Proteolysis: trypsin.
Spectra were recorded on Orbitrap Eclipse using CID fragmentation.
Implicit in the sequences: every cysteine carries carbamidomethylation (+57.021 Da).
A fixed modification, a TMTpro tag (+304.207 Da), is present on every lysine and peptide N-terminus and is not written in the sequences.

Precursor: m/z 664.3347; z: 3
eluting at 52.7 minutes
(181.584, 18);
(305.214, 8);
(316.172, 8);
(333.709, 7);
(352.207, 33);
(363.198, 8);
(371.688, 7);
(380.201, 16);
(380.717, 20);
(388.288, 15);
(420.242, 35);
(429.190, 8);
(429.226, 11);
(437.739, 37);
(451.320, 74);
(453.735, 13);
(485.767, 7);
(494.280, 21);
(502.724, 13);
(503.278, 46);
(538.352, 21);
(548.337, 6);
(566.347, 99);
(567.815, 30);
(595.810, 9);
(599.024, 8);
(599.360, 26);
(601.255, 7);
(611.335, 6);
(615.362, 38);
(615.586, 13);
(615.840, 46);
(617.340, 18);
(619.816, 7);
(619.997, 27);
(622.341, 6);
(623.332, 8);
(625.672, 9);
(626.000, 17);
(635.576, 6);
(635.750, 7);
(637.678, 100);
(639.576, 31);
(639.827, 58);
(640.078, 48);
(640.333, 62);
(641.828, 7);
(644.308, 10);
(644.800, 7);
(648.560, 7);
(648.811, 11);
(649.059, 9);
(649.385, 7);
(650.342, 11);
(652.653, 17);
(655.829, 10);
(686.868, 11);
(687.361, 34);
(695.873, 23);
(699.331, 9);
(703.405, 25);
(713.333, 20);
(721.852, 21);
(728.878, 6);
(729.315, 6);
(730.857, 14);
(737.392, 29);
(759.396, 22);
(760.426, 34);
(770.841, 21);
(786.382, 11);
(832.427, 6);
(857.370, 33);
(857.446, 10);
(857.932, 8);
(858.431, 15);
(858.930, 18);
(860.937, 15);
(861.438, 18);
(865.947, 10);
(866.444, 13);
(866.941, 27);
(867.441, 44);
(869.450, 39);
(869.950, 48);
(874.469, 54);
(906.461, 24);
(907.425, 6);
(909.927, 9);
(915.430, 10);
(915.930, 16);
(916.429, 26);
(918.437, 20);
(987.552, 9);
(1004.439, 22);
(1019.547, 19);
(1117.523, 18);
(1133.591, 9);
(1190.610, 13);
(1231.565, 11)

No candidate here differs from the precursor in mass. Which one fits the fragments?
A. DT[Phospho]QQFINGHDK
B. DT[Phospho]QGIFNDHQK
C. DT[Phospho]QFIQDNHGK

A; DT[Phospho]QQFINGHDK. Count of matched b and y ions: 22 for A, 7 for B and 10 for C.

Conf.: confident
Peaks accounted for: {"intact tag": 305.214, "y3++": 352.207, "y4++": 380.717, "b1": 420.242, "y5-NH3++": 429.226, "y5++": 437.739, "y1": 451.320, "y6-NH3++": 485.767, "y6++": 494.280, "b2-H3PO4": 503.278, "y2-H2O": 548.337, "y2": 566.347, "y7++": 567.815, "b2": 601.255, "y8-NH3++": 623.332, "y9-H2O++": 686.868, "y9-NH3++": 687.361, "y9++": 695.873, "y3": 703.405, "b9++": 713.333, "b10-H3PO4++": 721.852, "b3": 729.315, "y10-H3PO4++": 737.392, "b4-H3PO4": 759.396, "y4": 760.426, "b10++": 770.841, "y10++": 786.382, "b4": 857.370, "y5-NH3": 857.446, "y5": 874.469, "b5-H3PO4": 906.461, "y6": 987.552, "b5": 1004.439, "b6-H3PO4": 1019.547, "b6": 1117.523, "b7-H3PO4": 1133.591, "b8-H3PO4": 1190.610, "b7": 1231.565}